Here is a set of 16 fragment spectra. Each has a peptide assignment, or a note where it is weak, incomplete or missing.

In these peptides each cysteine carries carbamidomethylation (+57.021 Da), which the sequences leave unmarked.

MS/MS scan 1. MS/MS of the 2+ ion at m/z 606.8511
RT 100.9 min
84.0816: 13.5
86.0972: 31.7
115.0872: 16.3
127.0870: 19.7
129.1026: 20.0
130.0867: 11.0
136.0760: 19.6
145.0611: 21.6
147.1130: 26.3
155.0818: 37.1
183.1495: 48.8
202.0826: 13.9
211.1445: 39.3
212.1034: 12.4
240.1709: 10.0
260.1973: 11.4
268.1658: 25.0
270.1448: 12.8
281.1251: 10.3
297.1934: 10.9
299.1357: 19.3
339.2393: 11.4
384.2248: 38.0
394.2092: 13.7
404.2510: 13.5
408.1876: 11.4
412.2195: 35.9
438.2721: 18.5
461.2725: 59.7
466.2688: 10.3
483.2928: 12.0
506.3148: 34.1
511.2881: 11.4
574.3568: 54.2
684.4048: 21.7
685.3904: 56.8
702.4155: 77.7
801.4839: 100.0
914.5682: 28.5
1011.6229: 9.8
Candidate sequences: {"SGGPLVQLGGSLK": "99%"}
Precursor mass error: +0.2 ppm; Matched intensity: 90%; Measured neutral mass: 1211.688 Da
Interpreted peaks: 84.08 is immonium K-NH3, 86.10 is immonium L/I, 127.09 is internal GP-CO, 129.10 is y1-H2O, 130.09 is y1-NH3, 145.06 is b2, 147.11 is y1, 155.08 is internal GP, 183.15 is internal PL-CO, 202.08 is b3, 211.14 is internal PL, 212.10 is internal GGP, 260.20 is y2, 268.17 is internal GPL, 281.13 is b4-H2O, 299.14 is b4, 384.22 is a5, 394.21 is b5-H2O, 404.25 is y4, 412.22 is b5, 438.27 is internal PLVQ, 461.27 is y5, 483.29 is a6, 506.31 is y10++, 511.29 is b6, 574.36 is y6, 684.40 is y7-H2O, 685.39 is y7-NH3, 702.42 is y7, 801.48 is y8, 914.57 is y9, 1011.62 is y10

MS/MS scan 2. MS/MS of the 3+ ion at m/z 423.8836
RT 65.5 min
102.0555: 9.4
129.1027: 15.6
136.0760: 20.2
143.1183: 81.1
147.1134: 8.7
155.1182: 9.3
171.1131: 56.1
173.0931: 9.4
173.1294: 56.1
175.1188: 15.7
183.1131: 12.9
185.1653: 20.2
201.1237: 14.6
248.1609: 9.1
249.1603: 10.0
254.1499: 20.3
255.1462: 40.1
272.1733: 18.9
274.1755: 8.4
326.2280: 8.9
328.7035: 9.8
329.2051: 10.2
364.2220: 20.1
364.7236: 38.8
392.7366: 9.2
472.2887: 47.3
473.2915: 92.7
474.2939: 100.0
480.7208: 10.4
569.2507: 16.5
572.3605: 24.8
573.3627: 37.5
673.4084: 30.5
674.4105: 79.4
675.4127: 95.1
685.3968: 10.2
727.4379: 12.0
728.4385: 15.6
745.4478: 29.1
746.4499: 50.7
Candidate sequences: {"VLPPPEEEMTK": "50%", "something unlisted": "50%"}
Measured neutral mass: 1268.629 Da
Interpreted peaks: 102.06 is immonium E, 129.10 is y1-H2O, 147.11 is y1, 185.17 is a2, 248.16 is y2, 480.72 is y8++

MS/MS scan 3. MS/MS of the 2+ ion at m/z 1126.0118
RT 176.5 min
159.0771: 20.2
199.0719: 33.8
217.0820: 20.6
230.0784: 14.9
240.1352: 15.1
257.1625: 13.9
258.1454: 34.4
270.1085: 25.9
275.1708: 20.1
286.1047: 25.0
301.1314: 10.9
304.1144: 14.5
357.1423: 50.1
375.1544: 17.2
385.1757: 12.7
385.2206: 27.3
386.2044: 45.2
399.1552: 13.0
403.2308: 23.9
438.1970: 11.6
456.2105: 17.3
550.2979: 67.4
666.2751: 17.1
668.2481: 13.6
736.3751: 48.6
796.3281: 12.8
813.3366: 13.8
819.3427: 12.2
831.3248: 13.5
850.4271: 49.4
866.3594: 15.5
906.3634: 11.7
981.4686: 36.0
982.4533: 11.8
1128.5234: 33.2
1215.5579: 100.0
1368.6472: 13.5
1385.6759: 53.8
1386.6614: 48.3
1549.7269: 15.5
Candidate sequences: {"ASESVDNYGISFMNWFQQK": "99%"}
Precursor mass error: +1.7 ppm; Matched intensity: 81%; Measured neutral mass: 2250.009 Da
Interpreted peaks: 159.08 is b2, 199.07 is internal SE-H2O, 217.08 is internal SE, 230.08 is internal DN, 257.16 is y2-H2O, 258.15 is y2-NH3, 270.11 is b3-H2O, 275.17 is y2, 286.10 is internal SES-H2O, 301.13 is internal NW, 304.11 is internal SES, 357.14 is b4-H2O, 375.15 is b4, 385.22 is y3-H2O, 386.20 is y3-NH3, 403.23 is y3, 456.21 is b5-H2O, 550.30 is y4, 736.38 is y5, 850.43 is y6, 866.36 is b8, 906.36 is b9-NH3, 981.47 is y7, 982.45 is y16++, 1128.52 is y8, 1215.56 is y9, 1368.65 is y11-NH3, 1385.68 is y11

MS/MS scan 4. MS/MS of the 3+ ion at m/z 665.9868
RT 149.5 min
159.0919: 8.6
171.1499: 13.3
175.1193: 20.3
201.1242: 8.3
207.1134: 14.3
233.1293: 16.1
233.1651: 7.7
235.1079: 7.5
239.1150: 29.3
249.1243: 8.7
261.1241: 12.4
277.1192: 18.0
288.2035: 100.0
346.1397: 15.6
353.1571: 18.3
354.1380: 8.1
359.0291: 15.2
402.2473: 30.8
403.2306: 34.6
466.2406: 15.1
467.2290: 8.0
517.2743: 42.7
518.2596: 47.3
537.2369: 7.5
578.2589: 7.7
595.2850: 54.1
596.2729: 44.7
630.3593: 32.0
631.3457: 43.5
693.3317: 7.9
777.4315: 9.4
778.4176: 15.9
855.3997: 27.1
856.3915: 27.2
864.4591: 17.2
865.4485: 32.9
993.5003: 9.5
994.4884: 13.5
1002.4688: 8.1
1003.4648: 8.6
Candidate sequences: {"THNLEPYFESFIN(deam)N(deam)LR": "70%", "THN(deam)LEPYFESFINN(deam)LR": "15%"}
The fragments leave the site open.
Measured neutral mass: 1994.939 Da
Interpreted peaks (first sequence): 175.12 is y1, 207.11 is internal SF-CO, 233.13 is internal PY-CO, 235.11 is internal SF, 239.12 is b2, 249.12 is internal FE-CO, 261.12 is internal PY, 277.12 is internal FE, 288.20 is y2, 353.16 is b3, 403.23 is y3, 466.24 is b4, 518.26 is y4, 537.24 is internal EPYF, 578.26 is b5-NH3, 595.29 is b5, 631.35 is y5, 778.42 is y6, 855.40 is b7, 865.45 is y7, 994.49 is y8, 1002.47 is b8, 1003.46 is b8 13C

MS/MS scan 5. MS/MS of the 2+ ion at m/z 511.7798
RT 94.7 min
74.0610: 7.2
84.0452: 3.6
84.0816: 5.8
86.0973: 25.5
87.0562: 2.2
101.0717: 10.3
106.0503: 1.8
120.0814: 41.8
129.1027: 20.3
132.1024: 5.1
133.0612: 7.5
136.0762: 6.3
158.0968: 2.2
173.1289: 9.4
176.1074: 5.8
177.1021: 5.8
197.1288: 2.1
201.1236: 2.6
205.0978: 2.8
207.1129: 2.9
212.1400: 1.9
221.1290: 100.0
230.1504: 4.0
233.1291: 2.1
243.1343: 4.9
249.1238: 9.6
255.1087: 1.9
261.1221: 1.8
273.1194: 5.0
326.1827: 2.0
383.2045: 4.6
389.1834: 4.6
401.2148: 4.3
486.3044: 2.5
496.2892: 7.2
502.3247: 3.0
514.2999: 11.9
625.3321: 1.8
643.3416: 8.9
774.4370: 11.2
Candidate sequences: {"TFGGGTKLEI": "15%", "TFGGGTKLEL": "15%", "something unlisted": "70%"}
Leucine and isoleucine cannot be told apart here.
Measured neutral mass: 1021.545 Da
Interpreted peaks (first sequence): 74.06 is a1, 84.05 is immonium E-H2O, 84.08 is immonium K-NH3, 86.10 is immonium L/I, 120.08 is immonium F, 132.10 is y1, 177.10 is internal FG-CO, 205.10 is internal FG, 212.14 is internal TK-H2O, 221.13 is a2, 230.15 is internal TK, 243.13 is y2-H2O, 249.12 is b2, 273.12 is internal GGGT, 502.32 is y4, 774.44 is y8

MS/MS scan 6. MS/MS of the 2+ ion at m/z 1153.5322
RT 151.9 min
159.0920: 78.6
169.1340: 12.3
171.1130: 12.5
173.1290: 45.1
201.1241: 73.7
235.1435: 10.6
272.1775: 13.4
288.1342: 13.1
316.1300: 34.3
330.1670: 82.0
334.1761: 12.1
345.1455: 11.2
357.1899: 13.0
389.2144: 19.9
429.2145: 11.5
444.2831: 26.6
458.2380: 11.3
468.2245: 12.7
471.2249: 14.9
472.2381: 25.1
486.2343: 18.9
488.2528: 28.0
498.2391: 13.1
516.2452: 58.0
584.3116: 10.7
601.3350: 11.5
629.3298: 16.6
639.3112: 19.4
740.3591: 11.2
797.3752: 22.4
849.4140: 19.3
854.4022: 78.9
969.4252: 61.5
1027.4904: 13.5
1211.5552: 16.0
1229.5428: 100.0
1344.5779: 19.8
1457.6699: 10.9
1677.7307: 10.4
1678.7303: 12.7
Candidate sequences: {"SLEWIGYIDPYN(deam)GGTSYNQK": "99%"}
Precursor mass error: -1.8 ppm; Matched intensity: 84%; Measured neutral mass: 2305.050 Da
Interpreted peaks: 159.09 is immonium W, 171.11 is internal IG, 173.13 is a2, 201.12 is b2, 288.13 is internal EW-CO, 316.13 is internal EW, 330.17 is b3, 334.18 is internal IGY, 357.19 is internal WIG, 389.21 is y3, 429.21 is internal LEW, 486.23 is internal EWIG, 488.25 is a4, 498.24 is b4-H2O, 516.25 is b4, 601.34 is a5, 629.33 is b5, 639.31 is y5, 740.36 is y6, 797.38 is y7, 849.41 is b7, 854.40 is y8, 969.43 is y9, 1229.54 is y11, 1344.58 is y12, 1457.67 is y13, 1677.73 is y15, 1678.73 is y15 13C

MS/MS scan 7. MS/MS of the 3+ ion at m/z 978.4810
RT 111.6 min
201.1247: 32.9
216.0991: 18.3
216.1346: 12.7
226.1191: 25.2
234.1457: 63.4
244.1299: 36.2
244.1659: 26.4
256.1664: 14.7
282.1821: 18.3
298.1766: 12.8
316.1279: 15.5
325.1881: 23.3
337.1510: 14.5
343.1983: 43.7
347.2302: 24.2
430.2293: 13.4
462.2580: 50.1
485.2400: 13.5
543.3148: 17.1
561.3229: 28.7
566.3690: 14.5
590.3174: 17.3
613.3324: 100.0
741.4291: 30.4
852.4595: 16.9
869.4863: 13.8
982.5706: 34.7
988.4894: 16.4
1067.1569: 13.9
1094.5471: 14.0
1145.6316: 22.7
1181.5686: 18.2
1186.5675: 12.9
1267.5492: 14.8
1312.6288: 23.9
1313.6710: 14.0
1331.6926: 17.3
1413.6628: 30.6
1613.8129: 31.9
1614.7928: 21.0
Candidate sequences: {"SSQSLVHSN(deam)GN(deam)TFLQWYLQKPGQSPK": "30%", "SSQSLVHSN(deam)GNTFLQ(deam)WYLQKPGQSPK": "25%", "SSQSLVHSN(deam)GNTFLQWYLQKPGQSPK picked at isotope +1": "10%", "SSQSLVHSNGN(deam)TFLQ(deam)WYLQKPGQSPK": "5%", "something unlisted": "30%"}
Measured neutral mass: 2932.421 Da
Interpreted peaks (first sequence): 244.17 is y2, 485.24 is b5-H2O, 613.33 is y6, 741.43 is y7, 852.46 is y8-NH3, 869.49 is y8, 982.57 is y9, 1145.63 is y10

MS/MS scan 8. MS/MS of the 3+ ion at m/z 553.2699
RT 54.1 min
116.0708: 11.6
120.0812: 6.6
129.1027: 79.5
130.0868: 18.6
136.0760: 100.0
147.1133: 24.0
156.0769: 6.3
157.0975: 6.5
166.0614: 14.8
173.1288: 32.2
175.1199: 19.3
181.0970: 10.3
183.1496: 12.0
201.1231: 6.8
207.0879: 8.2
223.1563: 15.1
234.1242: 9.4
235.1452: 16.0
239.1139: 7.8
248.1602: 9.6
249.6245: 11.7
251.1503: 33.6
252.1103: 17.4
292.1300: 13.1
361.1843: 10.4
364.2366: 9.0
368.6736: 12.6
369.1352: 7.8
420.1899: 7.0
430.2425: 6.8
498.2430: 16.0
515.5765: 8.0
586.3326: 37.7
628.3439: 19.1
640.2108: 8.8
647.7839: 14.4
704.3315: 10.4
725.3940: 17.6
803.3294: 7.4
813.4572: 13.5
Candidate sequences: {"HLIPM(ox)N(deam)PNDDSLFK": "15%", "HLIPM(ox)NPN(deam)DDSLFK": "10%", "something unlisted": "75%"}
The fragments leave the site open.
Measured neutral mass: 1656.788 Da
Interpreted peaks (first sequence): 120.08 is immonium F, 129.10 is y1-H2O, 130.09 is y1-NH3, 147.11 is y1, 223.16 is a2, 251.15 is b2, 364.24 is b3, 647.78 is y11++, 704.33 is y12++

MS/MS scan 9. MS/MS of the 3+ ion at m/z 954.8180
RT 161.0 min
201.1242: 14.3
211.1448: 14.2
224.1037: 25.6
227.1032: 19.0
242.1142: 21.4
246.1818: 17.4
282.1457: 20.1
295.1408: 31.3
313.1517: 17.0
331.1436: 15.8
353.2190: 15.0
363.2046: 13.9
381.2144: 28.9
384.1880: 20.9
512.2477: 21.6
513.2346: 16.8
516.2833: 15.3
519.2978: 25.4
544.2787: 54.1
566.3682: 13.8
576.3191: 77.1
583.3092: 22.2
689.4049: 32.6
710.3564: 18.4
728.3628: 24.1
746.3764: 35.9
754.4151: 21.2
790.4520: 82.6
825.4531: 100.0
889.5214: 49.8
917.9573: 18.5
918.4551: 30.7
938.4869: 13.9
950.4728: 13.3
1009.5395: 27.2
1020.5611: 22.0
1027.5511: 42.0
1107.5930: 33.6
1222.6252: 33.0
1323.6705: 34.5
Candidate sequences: {"TTPPSVYPLAPGSAAQTN(deam)SMVTLGCLVK picked at isotope +1": "90%"}
Matched intensity: 75%; Measured neutral mass: 2861.432 Da (M+1 peak)
Interpreted peaks: 201.12 is internal VT, 211.14 is internal PL, 224.10 is internal PGS-H2O, 242.11 is internal PGS, 246.18 is y2, 282.15 is b3-H2O, 313.15 is internal APGS, 331.14 is internal LGC, 381.21 is internal PPSV, 384.19 is internal PGSAA, 512.25 is internal PGSAAQ, 519.30 is y4, 544.28 is internal PPSVY, 576.32 is y5, 583.31 is b6, 689.40 is y6, 728.36 is b7-H2O, 746.38 is b7, 790.45 is y7, 889.52 is y8, 917.96 is y18++, 918.46 is y18++ 13C, 1009.54 is b10-H2O, 1020.56 is y9, 1027.55 is b10, 1107.59 is y10, 1222.63 is y11, 1323.67 is y12

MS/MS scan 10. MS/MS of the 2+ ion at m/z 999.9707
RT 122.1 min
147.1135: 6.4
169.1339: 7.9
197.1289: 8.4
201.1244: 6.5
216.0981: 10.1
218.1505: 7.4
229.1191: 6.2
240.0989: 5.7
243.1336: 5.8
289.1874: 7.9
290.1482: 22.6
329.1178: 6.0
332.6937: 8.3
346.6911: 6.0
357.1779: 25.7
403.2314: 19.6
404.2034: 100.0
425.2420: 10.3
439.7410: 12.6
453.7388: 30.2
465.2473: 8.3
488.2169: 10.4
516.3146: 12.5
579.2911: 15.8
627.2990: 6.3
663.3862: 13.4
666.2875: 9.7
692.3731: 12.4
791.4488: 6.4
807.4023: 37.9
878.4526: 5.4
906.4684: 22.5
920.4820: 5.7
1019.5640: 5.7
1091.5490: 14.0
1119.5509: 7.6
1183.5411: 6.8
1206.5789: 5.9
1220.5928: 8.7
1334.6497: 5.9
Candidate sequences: {"DIQMIQSPSSM(ox)FASLGDR": "35%", "something unlisted": "65%"}
Measured neutral mass: 1997.927 Da
Interpreted peaks: 201.12 is a2, 229.12 is b2, 290.15 is y2, 357.18 is b3, 488.22 is b4, 1119.55 is y11-CH4SO, 1183.54 is y11, 1206.58 is y12-CH4SO

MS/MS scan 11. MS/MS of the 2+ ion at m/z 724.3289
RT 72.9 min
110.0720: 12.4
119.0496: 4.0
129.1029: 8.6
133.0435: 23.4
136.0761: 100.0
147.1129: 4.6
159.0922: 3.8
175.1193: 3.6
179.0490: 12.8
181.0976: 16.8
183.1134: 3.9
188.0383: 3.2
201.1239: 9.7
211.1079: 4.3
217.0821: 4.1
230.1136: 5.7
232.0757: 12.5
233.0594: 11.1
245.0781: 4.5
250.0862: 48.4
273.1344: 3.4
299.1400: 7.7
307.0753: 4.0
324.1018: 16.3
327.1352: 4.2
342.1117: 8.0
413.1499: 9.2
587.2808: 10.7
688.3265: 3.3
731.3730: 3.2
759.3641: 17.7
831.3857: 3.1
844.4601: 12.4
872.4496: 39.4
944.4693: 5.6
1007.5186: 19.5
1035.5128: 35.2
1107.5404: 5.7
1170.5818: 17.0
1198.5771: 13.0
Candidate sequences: {"VRSEDTALYYCA": "99%"}
Precursor mass error: -1.2 ppm; Matched intensity: 75%; Measured neutral mass: 1446.643 Da
Interpreted peaks: 133.04 is immonium C(cam), 136.08 is immonium Y, 217.08 is internal SE, 232.08 is y2-H2O, 245.08 is internal ED, 250.09 is y2, 299.14 is internal YY-CO, 324.10 is internal YC, 327.14 is internal YY, 413.15 is y3, 587.28 is b5, 688.33 is b6, 731.37 is a7, 759.36 is b7, 844.46 is a8, 872.45 is b8, 1007.52 is a9, 1035.51 is b9, 1170.58 is a10, 1198.58 is b10

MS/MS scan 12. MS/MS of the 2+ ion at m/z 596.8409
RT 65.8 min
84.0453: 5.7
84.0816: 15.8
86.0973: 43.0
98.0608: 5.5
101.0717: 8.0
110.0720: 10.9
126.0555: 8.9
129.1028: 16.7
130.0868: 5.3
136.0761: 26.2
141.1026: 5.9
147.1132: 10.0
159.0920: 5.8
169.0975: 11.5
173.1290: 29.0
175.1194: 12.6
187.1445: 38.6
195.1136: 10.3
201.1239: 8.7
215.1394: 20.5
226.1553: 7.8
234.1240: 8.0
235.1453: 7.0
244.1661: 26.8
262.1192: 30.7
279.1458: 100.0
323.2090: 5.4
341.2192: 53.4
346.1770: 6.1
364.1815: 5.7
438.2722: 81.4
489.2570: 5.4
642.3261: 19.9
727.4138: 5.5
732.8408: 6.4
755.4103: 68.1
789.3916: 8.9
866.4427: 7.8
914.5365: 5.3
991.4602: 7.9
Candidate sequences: none found
Measured neutral mass: 1191.667 Da

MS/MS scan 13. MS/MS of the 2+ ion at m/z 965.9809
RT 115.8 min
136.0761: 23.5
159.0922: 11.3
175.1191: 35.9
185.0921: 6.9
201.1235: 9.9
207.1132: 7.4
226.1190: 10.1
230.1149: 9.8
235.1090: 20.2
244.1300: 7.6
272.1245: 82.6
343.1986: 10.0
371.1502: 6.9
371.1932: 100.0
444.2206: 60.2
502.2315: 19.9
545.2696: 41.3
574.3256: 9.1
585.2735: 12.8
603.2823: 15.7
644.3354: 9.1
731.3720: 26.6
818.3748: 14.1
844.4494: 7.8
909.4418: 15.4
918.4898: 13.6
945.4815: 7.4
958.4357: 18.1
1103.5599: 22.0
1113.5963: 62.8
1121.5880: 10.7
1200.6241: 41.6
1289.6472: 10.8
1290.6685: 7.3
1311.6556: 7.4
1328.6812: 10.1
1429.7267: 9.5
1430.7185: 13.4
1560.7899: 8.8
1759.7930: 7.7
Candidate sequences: {"(carb)-DIVMTQSPATLSVTPGDR": "85%", "something unlisted": "15%"}
Precursor mass error: +0.3 ppm; Matched intensity: 76%; Measured neutral mass: 1929.947 Da
Interpreted peaks: 175.12 is y1, 185.09 is internal SP, 201.12 is internal LS, 230.11 is internal TQ, 244.13 is a2, 272.12 is b2, 343.20 is a3, 371.19 is b3, 444.22 is y4, 502.23 is b4, 545.27 is y5, 585.27 is b5-H2O, 603.28 is b5, 644.34 is y6, 731.37 is y7, 818.37 is b7, 844.45 is y8, 1113.60 is y11, 1200.62 is y12, 1311.66 is y13-NH3, 1328.68 is y13, 1429.73 is y14, 1430.72 is y14 13C, 1560.79 is y15

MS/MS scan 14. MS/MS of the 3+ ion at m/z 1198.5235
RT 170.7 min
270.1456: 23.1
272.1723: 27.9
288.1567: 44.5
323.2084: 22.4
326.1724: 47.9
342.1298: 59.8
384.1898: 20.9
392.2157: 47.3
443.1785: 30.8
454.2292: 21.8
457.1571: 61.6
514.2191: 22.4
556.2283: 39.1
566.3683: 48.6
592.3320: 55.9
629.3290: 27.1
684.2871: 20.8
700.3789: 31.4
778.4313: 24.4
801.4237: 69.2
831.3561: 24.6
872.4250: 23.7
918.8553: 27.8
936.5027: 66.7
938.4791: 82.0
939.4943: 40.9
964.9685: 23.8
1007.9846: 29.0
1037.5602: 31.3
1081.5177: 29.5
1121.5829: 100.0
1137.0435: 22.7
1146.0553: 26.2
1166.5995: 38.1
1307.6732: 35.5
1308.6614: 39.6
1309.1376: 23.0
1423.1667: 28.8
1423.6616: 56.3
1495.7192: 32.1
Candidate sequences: {"NEDTATYFCVIN(deam)DPYAMDYWGQGTSVTVSSAK picked at isotope +2": "40%", "N(deam)EDTATYFCVINDPYAMDYWGQGTSVTVSSAK picked at isotope +2": "20%", "something unlisted": "40%"}
Measured neutral mass: 3592.549 Da (M+2 peak)
Interpreted peaks (first sequence): 288.16 is y3-NH3, 392.22 is y4, 592.33 is y6, 778.43 is y8, 936.50 is y10, 1121.58 is y12, 1307.67 is y13

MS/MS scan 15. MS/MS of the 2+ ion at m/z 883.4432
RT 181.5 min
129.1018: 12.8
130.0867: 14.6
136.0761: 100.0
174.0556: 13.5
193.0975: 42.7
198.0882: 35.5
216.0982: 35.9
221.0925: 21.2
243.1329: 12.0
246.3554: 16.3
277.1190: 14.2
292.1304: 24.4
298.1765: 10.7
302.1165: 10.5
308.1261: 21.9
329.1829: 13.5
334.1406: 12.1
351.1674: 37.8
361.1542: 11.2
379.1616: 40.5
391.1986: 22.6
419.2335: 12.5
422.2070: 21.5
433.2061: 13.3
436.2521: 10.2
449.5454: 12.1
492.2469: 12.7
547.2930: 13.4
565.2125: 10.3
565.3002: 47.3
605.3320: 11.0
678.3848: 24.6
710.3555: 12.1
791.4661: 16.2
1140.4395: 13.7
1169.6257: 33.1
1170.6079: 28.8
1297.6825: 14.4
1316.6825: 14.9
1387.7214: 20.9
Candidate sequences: {"ASGYAFTNYLIEW(kyn)VK": "90%"}
Precursor mass error: -0.2 ppm; Matched intensity: 75%; Measured neutral mass: 1764.872 Da
Interpreted peaks: 129.10 is y1-H2O, 130.09 is y1-NH3, 136.08 is immonium Y, 193.10 is internal GY-CO, 198.09 is b3-H2O, 216.10 is b3, 221.09 is internal GY, 243.13 is internal IE, 292.13 is internal GYA, 308.13 is internal SGY, 351.17 is a4, 361.15 is b4-H2O, 379.16 is b4, 391.20 is internal NYL, 419.23 is y3-NH3, 433.21 is internal IEW(kyn), 436.25 is y3, 492.25 is internal TNYL, 547.29 is y4-H2O, 565.30 is y4, 678.38 is y5, 791.47 is y6, 1169.63 is y9, 1316.68 is y10, 1387.72 is y11

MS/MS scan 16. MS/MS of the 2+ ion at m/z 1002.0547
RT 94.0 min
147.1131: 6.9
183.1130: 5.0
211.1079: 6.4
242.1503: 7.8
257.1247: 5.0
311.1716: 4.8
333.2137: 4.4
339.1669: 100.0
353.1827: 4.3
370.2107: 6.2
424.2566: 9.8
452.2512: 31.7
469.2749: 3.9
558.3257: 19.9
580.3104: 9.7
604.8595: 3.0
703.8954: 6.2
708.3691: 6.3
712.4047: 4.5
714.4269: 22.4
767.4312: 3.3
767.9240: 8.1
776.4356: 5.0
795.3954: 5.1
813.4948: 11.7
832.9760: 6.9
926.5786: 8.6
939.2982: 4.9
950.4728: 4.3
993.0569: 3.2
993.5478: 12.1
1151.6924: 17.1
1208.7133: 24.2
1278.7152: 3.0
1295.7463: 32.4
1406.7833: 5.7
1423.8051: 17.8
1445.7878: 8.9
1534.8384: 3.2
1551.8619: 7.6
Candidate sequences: {"QVQLQQPGAELVRPGS(-h2o)SVK": "30%", "something unlisted": "70%"}
Measured neutral mass: 2002.095 Da
Interpreted peaks: 147.11 is y1, 211.11 is b2-NH3, 242.15 is internal QL, 257.12 is internal QQ, 333.21 is y3, 339.17 is b3-NH3, 370.21 is internal QLQ, 452.25 is b4-NH3, 469.27 is b4, 580.31 is b5-NH3, 703.90 is y14++, 708.37 is b6-NH3, 712.40 is y7, 767.92 is y15++, 993.06 is parent-H2O++, 993.55 is parent-NH3++, 1278.72 is y13, 1406.78 is y14, 1534.84 is y15

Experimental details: The peptides result from digestion with trypsin. Spectra were acquired by HCD fragmentation; the instrument was Q Exactive HF.